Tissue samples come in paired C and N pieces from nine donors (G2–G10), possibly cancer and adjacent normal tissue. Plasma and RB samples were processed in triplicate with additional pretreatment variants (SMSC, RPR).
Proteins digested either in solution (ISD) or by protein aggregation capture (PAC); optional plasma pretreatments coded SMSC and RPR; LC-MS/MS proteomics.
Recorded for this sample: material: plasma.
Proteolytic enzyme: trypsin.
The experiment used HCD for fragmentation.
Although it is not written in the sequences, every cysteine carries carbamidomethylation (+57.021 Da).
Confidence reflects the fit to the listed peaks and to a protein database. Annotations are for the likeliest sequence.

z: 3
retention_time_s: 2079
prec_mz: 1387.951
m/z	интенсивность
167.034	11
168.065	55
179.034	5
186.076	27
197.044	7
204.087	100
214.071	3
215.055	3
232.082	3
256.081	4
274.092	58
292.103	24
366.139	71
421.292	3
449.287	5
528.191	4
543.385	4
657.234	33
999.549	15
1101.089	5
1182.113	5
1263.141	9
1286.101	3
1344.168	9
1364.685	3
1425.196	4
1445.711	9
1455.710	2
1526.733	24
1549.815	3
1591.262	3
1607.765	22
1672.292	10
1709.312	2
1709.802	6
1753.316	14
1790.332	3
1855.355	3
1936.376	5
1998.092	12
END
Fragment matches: nothing assigned
First choice: no reliable match